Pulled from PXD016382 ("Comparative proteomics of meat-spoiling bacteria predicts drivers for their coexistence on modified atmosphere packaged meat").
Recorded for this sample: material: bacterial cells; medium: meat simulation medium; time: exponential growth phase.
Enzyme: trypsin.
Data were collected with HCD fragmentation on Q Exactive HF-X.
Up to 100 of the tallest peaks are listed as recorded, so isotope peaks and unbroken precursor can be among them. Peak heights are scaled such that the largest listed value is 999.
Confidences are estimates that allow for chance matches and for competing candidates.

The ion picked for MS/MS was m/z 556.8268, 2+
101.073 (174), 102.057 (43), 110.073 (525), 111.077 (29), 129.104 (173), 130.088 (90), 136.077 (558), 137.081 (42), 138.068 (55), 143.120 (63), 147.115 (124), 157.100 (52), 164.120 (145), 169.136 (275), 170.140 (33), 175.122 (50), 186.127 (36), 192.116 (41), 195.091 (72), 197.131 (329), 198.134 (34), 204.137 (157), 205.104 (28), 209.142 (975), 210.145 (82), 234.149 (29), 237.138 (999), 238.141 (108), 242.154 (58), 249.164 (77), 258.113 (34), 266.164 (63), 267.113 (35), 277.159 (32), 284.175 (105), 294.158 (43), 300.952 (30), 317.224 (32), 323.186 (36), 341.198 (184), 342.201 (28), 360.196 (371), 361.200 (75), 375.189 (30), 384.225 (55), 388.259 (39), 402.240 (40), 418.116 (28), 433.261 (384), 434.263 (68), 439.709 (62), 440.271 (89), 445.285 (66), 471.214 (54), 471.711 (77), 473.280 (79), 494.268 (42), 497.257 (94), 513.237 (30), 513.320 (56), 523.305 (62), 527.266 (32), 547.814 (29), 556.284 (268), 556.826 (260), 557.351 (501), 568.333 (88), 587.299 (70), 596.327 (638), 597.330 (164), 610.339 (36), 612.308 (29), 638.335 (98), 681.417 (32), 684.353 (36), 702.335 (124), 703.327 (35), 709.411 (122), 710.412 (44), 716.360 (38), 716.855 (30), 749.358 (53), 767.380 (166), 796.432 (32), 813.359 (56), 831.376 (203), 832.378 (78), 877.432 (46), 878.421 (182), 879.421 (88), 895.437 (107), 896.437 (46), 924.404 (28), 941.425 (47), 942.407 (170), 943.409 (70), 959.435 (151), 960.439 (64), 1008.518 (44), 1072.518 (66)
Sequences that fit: unknown
Precursor neutral mass: 1111.639 Da